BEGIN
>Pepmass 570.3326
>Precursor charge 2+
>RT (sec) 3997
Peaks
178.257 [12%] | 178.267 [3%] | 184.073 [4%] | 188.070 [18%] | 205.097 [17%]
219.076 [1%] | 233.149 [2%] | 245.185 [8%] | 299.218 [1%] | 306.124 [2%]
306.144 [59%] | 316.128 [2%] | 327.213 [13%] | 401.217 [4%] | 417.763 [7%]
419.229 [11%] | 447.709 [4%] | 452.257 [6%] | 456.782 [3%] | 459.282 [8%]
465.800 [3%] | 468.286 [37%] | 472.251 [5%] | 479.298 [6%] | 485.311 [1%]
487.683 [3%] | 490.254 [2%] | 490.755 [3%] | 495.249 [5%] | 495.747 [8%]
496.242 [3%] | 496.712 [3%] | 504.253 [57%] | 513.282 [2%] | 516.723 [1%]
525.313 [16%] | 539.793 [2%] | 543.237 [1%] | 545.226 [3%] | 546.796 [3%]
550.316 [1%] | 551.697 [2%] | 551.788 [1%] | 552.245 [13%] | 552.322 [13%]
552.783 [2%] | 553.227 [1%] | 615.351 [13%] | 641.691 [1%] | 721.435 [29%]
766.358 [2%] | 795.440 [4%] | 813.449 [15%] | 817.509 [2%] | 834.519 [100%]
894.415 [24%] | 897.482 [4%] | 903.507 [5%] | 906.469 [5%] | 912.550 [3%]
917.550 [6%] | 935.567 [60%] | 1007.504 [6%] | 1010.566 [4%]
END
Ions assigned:
ion	m/z
y1 +W	205.10
y2 +T	306.14
y3 +I	419.23
y5 +PV	615.35
y7 +PT	813.45
b3 +RAV	327.21
b5 +PT	525.31
b7 +PV	721.44
b8 +I	834.52
b8^2+	417.76
b9 +T	935.57
b9^2+	468.29
y3-H2O	401.22
y7-H2O	795.44
b9-H2O	917.55
b9-H2O^2+	459.28
a3	299.22
Leading candidate: RAVPTPVITW
Match confidence: 99%
Close rivals: n/a
Modifications: none
Calculated mass: 1138.6499 Da
Precursor error: +0.7 ppm
Bonds covered: 5 of 9
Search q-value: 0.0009
From protein: Insulin-like growth factor-binding protein-like 1 (IGFBPL1, Q8WX77)
Position in protein: 179-188
Protein's organism: Homo sapiens
Residues whose order the peaks leave open: R1-V3, P4-T5, P6-V7

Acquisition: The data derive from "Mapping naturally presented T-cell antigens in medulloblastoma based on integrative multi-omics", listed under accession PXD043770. The biological material was derived from Homo sapiens. Conditions of this sample: material: brain tumor tissue; clinical group: medulloblastoma; extract: HLA class I immunoprecipitation (W6/32). No protease was used to prepare these peptides. Fragmentation: CID; instrument: Orbitrap Fusion Lumos.